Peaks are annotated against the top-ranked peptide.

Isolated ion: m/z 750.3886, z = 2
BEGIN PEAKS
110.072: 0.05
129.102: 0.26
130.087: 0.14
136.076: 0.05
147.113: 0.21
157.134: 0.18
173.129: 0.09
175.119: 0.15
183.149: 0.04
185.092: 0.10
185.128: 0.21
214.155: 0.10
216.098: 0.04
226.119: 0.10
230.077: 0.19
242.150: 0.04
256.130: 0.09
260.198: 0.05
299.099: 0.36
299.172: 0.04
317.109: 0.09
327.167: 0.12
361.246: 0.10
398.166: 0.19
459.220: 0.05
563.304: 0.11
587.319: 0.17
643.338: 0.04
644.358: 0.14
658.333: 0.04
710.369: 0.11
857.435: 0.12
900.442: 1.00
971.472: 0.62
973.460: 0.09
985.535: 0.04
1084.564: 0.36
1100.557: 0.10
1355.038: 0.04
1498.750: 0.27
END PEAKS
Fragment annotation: y(1)-H2O 129.102, b(2) 185.128, y(1) 147.113, a(2) 157.134, y(1)-NH3 130.087, y(7) 857.435, y(6) 710.369, y(5) 563.304, y(3) 361.246, y(9) 1100.557, internal TNKD 459.220, y(2) 260.198, y(11)^2+ 658.333, b(6) 643.338
Likeliest peptide: LATNKDFFSDTIK
Posterior probability: 99%
Monoisotopic mass: 1498.7668 Da
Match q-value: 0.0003
Stretches of unproven order: L1-A2, T3-N4, K5-D6, S9-D10

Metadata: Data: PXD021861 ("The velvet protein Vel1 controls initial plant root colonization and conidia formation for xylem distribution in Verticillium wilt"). Sample species: Verticillium dahliae JR2. Sample details: strain: JR2; material: mycelium; medium: potato dextrose medium; time: 72 h growth; extract: GFP-Trap affinity pull-down. For digestion, trypsin was used. Data acquired on Q Exactive HF. These are deconvoluted peaks, so an ion of higher charge, the precursor included, can appear at its 1+ m/z.